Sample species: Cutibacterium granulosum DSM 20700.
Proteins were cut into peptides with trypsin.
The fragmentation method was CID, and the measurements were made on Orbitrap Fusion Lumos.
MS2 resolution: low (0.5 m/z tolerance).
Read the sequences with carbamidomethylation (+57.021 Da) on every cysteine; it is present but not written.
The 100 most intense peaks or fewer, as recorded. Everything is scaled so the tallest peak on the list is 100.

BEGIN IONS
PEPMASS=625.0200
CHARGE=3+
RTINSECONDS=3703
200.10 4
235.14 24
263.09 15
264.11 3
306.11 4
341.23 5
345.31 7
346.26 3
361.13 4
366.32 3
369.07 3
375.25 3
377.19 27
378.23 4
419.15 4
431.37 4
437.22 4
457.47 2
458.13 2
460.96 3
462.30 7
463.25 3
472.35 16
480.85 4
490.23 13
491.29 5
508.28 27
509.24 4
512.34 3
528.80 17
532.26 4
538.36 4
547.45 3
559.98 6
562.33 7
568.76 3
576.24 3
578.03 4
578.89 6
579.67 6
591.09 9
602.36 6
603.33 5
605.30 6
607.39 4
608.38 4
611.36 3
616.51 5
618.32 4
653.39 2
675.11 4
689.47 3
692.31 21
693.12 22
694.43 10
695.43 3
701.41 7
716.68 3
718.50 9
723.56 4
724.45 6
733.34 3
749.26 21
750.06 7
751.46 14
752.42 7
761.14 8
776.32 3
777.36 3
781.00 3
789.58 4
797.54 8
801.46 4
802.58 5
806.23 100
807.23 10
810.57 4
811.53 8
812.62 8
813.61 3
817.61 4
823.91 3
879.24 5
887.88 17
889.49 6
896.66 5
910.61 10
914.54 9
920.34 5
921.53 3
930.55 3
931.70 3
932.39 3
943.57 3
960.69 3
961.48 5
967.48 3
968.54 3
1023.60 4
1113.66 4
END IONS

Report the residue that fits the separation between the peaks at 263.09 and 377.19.
Spacing 114.10 -> asparagine (N), residue mass 114.04.

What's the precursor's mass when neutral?
M = (m/z − 1.00728) × 3 = 1872.038 Da.

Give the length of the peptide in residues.
Residues: 16.

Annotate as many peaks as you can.
375.25 (y3 +SLR), 943.57 (y8), 472.35 (y8²⁺), 528.80 (y9²⁺ +L), 749.26 (y13²⁺), 806.23 (y14²⁺ +N), 887.88 (y15²⁺ +Y), 263.09 (b2 +VY), 377.19 (b3 +N), 930.55 (b8), 235.14 (a2), 490.23 (y4 or b4), 692.31 (y12²⁺ or b12²⁺), 378.23 (b3 M+1)

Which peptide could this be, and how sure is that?
VYNIEVVLPDKIDSLR
Confidence in the match: very high, 99%